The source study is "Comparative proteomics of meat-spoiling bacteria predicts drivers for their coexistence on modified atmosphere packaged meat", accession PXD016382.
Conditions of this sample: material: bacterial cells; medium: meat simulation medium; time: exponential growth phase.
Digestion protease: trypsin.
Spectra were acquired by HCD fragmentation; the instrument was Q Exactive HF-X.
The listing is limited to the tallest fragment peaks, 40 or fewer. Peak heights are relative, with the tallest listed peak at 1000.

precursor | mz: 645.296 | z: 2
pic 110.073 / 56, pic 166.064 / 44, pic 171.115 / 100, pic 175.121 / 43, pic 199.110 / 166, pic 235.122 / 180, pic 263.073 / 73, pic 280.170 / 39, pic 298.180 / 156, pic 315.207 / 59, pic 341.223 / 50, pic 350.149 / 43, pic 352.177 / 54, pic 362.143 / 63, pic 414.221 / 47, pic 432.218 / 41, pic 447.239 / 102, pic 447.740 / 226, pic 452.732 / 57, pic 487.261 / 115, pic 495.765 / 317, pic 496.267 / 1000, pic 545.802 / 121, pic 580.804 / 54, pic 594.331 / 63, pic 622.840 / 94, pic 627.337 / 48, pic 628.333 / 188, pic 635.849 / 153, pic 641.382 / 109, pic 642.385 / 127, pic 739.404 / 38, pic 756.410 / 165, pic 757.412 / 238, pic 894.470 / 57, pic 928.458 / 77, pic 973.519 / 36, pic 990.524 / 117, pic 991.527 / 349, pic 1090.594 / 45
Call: M(+15.99)DVDANPDTPAK 0.90
Matched intensity: 11% | Backbone bonds with an ion: 4 of 11 | Stretches of unproven order: M1-D2, D4-N6, P7-T9, P10-K12
Fragment annotation:
m/z 263.073: b2+
m/z 298.180: y3-NH3+
m/z 315.207: y3+
m/z 362.143: b3+
m/z 628.333: y6+